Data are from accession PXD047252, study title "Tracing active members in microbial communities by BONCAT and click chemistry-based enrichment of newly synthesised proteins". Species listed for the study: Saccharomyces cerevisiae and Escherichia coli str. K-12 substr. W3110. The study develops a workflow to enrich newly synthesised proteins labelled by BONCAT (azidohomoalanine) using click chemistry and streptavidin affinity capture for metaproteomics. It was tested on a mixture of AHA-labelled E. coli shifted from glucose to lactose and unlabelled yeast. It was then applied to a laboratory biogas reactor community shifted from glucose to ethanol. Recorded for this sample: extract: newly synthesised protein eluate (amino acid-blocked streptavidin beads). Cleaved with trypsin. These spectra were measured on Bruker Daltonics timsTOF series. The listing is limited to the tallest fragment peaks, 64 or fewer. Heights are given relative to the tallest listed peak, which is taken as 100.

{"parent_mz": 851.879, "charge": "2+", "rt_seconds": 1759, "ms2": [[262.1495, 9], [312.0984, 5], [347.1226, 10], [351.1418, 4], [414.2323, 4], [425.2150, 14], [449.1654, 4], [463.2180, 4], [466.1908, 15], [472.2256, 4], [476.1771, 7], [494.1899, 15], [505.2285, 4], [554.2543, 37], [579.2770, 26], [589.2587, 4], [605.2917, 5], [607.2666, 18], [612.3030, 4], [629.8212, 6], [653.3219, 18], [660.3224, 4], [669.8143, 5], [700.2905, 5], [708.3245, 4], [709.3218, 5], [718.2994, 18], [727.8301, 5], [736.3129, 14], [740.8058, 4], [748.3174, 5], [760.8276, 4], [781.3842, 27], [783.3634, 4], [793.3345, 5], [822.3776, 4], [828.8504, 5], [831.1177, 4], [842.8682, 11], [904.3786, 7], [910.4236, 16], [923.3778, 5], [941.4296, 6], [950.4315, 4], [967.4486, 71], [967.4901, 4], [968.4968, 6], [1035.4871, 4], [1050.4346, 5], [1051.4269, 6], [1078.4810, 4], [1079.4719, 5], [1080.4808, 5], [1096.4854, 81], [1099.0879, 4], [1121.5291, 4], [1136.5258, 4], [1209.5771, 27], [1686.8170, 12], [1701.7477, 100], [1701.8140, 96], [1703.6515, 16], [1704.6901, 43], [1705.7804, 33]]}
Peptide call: GSSDFLEGEQVEYSR
How sure: very strong
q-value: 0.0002
From protein: DNA-directed RNA polymerase subunit beta' (rpoC, P0A8T8)
Residues: 1270-1284
Taxon: Escherichia coli
Annotation:
262.1495  y2
347.1226  b4
425.2150  y3
463.2180  SDFL internal
466.1908  a5
476.1771  b5-H2O
494.1899  b5
505.2285  DFLE internal
554.2543  y4
579.2770  a6
589.2587  b6-H2O
605.2917  y10++
607.2666  b6
653.3219  y5
669.8143  y11-H2O++
718.2994  b7-H2O
727.8301  y12-NH3++
736.3129  b7
781.3842  y6
793.3345  b8
842.8682  p-H2O++
904.3786  b9-H2O
910.4236  y7
950.4315  y8-NH3
967.4486  y8
1050.4346  b10
1078.4810  y9-H2O
1079.4719  y9-NH3
1080.4808  y9-NH3 iso1
1096.4854  y9
1209.5771  y10